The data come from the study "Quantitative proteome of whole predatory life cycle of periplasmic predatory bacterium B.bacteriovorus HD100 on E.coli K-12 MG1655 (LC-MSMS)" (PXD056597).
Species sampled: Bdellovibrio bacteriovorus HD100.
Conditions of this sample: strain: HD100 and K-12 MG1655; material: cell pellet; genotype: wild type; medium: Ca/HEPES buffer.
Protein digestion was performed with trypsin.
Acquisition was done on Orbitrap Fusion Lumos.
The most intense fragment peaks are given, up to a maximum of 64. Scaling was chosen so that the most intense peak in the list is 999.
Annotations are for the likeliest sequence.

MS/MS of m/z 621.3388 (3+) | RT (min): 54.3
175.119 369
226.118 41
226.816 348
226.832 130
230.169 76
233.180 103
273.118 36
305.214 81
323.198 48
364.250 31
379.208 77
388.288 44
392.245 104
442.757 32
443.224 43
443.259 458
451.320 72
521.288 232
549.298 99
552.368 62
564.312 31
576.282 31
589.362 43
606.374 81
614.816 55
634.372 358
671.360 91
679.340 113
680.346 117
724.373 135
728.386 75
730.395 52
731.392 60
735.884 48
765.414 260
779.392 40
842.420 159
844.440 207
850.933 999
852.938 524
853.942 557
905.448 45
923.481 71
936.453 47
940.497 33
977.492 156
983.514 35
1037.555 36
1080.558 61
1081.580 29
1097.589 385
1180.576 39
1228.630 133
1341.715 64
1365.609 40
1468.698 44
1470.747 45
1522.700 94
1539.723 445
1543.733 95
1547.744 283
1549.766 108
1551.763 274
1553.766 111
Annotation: {"y1": 175.12, "y2-NH3": 273.12, "whole tag": 305.21, "a1": 364.25, "b1": 392.25, "y4++": 443.26, "b2": 521.29, "y6++": 549.30, "a3": 606.37, "y7++": 614.82, "b3": 634.37, "y8++": 671.36, "y9++": 735.88, "b4": 765.41, "b9++": 844.44, "int(PDK(+304.21)YD)": 923.48, "b6": 977.49, "y5-NH3": 983.51, "y6-NH3": 1080.56, "y6": 1097.59, "y7": 1228.63, "y8": 1341.72, "y9": 1470.75}
Top candidate: (+304.21)-SELMPDK(+304.21)YDR (0.99)
Elemental formula: C69[13C]14H134N16[15N]4O25S
Calculated monoisotopic mass: 1860.9901 Da
Precursor error: +2.4 ppm
Observed mass: 1860.995 Da
Residues whose order the peaks leave open: P5-D6, K7-D9